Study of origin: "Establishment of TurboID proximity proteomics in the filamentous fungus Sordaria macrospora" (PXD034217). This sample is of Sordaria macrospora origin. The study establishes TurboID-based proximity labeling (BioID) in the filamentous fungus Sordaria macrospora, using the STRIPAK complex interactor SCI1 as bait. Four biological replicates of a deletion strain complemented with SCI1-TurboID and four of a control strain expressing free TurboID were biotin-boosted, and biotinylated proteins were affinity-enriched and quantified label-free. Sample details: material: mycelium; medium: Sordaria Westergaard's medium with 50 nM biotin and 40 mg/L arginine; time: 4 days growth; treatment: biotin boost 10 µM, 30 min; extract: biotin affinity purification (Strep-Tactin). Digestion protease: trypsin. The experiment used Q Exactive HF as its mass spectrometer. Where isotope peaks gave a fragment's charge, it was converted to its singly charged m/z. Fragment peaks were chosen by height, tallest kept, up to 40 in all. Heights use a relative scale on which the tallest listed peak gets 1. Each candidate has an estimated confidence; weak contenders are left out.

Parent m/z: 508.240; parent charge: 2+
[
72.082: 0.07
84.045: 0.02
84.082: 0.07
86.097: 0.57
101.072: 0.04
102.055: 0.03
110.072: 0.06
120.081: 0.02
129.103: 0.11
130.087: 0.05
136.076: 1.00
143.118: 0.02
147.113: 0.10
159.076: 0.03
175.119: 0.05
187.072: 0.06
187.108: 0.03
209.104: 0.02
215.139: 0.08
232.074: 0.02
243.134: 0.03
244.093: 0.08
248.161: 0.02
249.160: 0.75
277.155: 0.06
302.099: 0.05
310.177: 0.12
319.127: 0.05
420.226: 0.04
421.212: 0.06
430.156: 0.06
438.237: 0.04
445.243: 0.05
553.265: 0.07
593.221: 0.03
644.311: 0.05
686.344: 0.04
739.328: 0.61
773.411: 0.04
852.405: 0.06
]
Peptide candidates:
#1 YIGEDQYK, probability 0.99
Molecular formula: C46H66N10O16 | Explained intensity: 85% | Source protein: Phosphomannomutase (SMACR_00611, A0A8S8ZKK7) | Measured neutral mass: 1014.465 Da
Peak assignments: y(1) = 147.11 | y(2) = 310.18 | y(3) = 438.24 | y(4) = 553.27 | y(6) = 739.33 | y(7) = 852.41 | b(2) = 277.16 | y(1)-H2O = 129.10 | y(1)-NH3 = 130.09 | y(3)-H2O = 420.23 | y(3)-NH3 = 421.21 | a(2) = 249.16 | int(GE-CO) = 159.08 | int(GE) = 187.07 | int(DQ) = 244.09 | int(GED) = 302.10 | int(GEDQ) = 430.16 | imm(E-H2O) = 84.05 | imm(K-NH3) = 84.08 | imm(L/I) = 86.10 | imm(Q) = 101.07 | imm(E) = 102.06 | imm(Y) = 136.08